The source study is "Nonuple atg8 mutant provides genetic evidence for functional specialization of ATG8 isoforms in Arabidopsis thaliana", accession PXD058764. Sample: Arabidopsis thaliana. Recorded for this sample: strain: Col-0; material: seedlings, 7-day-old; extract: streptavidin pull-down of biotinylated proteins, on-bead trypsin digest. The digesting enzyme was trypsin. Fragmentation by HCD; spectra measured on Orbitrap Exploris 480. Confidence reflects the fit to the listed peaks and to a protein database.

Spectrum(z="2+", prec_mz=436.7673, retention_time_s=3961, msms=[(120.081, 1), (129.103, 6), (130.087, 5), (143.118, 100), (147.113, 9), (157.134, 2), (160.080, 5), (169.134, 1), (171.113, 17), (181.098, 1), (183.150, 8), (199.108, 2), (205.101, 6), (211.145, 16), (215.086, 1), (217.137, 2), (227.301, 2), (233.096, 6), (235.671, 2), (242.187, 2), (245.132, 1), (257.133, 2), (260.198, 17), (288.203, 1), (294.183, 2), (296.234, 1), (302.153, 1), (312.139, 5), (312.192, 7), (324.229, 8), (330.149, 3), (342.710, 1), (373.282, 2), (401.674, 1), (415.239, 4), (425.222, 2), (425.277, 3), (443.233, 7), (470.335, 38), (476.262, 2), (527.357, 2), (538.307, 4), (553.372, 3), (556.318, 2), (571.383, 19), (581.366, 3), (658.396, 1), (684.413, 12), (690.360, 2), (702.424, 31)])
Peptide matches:
1) GLMTPIIK, probability 0.99
Molecular formula: C40H73N9O10S | Precursor error: -0.1 ppm | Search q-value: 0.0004 | Order not fixed by the main ion series: G1-L2
Matched peaks: [(147.113, "y1"), (260.198, "y2"), (373.282, "y3"), (470.335, "y4"), (235.671, "y4²⁺"), (571.383, "y5"), (702.424, "y6"), (171.113, "b2"), (302.153, "b3"), (129.103, "y1-H2O"), (130.087, "y1-NH3"), (242.187, "y2-H2O"), (553.372, "y5-H2O"), (684.413, "y6-H2O"), (342.710, "y6-H2O²⁺"), (143.118, "a2"), (181.098, "internal TP-H2O"), (183.150, "internal PI-CO"), (199.108, "internal TP"), (205.101, "internal MT-CO"), (211.145, "internal PI"), (215.086, "internal MT-H2O"), (217.137, "internal LM-CO"), (233.096, "internal MT"), (245.132, "internal LM"), (294.183, "internal TPI-H2O"), (312.139, "internal MTP-H2O"), (312.192, "internal TPI"), (324.229, "internal PII"), (330.149, "internal MTP"), (425.277, "internal TPII"), (443.233, "internal LMTP")]